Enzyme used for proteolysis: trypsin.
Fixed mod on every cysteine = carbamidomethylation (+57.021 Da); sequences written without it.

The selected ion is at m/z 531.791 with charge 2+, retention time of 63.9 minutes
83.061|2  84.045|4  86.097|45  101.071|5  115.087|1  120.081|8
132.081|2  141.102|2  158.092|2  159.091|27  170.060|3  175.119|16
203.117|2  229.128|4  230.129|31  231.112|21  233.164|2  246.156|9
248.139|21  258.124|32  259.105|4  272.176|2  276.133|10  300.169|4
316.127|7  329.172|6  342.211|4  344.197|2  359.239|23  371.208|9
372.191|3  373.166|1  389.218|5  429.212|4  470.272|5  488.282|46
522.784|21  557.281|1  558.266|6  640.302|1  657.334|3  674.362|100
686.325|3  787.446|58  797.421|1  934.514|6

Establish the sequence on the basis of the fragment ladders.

The neutral mass is 1061.567 Da for the 2+ precursor at m/z 531.791.

For the y series, read from the C-terminus and start from water plus a proton (19.018):
y1 175.119: +156.101 = R
y2 246.156: +71.037 = A
y3 359.239: +113.083 = L/I
y4 488.282: +129.043 = E
y5 674.362: +186.080 = W
y6 787.446: +113.084 = L/I
y7 934.514: +147.068 = F
Subtract the last y ion from the whole peptide (MH+): 128.06 = Q

The b-ion series, read from the N-terminus, with a start of 1.007 (one proton):
b2 276.133: +275.126 = a gap (could be F + Q, or K + M(+15.99), in either order)
b3 389.218: +113.085 = L/I

For the matched peptide, QFIWELAR, the calculated mass is 1061.566 Da. The mass differences alone cannot distinguish L from I.

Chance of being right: 0.99
Annotation: immonium E-H2O (84.045); immonium L/I (86.097); a1+ (101.071); immonium F (120.081); y1-NH3+ (158.092); immonium W (159.091); y1+ (175.119); y2-NH3+ (229.128); y2+ (246.156); a2+ (248.139); b2-H2O+ (258.124); b2-NH3+ (259.105); internal IW-CO (272.176); b2+ (276.133); internal IW (300.169); internal WE (316.127); y5-NH3++ (329.172); y3-NH3+ (342.211); y3+ (359.239); b3-H2O+ (371.208); b3-NH3+ (372.191); b3+ (389.218); internal IWE (429.212); y4-H2O+ (470.272); y4+ (488.282); p-H2O++ (522.784); b4-H2O+ (557.281); b4-NH3+ (558.266); y5-NH3+ (657.334); y5+ (674.362); b5-H2O+ (686.325); y6+ (787.446); y7+ (934.514)